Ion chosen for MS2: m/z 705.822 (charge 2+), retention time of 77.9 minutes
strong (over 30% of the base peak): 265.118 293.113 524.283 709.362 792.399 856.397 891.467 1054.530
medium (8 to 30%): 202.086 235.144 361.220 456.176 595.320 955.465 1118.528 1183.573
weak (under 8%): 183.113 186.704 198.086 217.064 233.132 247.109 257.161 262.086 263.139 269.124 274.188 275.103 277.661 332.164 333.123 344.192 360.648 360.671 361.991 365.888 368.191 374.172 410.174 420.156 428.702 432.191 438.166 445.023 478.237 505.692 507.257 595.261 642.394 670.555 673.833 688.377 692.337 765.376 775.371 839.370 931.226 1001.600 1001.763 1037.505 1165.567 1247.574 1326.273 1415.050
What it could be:
1) YEYVM[Oxidation]NAYSVR	0.99
Calculated mass: 1409.6286 Da; Explained intensity: 88%; From protein: Outer membrane protein, putative (CT0107, Q8KG61); Position in protein: 409-419
Assigned peaks: {"internal YV-CO": 235.144, "internal VM[Oxidation]": 247.109, "y2-NH3": 257.161, "internal M[Oxidation]N": 262.086, "internal YV": 263.139, "a2": 265.118, "y2": 274.188, "b2-H2O": 275.103, "b2": 293.113, "internal M[Oxidation]NA": 333.123, "y3-NH3": 344.192, "y3": 361.220, "internal YVM[Oxidation]": 410.174, "y7²⁺": 428.702, "internal VM[Oxidation]NA": 432.191, "b3-H2O": 438.166, "b3": 456.176, "y8²⁺": 478.237, "y4-NH3": 507.257, "y4": 524.283, "y5": 595.320, "y6-NH3": 692.337, "y6": 709.362, "y7-CH4SO": 792.399, "y7-NH3": 839.370, "y7": 856.397, "y8-CH4SO": 891.467, "y8": 955.465, "y9-CH4SO": 1054.530, "y9": 1118.528, "y10-CH4SO": 1183.573, "y10": 1247.574}

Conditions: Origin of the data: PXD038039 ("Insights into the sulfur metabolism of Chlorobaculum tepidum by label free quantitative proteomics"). organism=Chlorobaculum tepidum TLS. Sample details: material: whole cell lysate; time: 40 hours post incubation. Enzyme: trypsin. Fragmentation by HCD.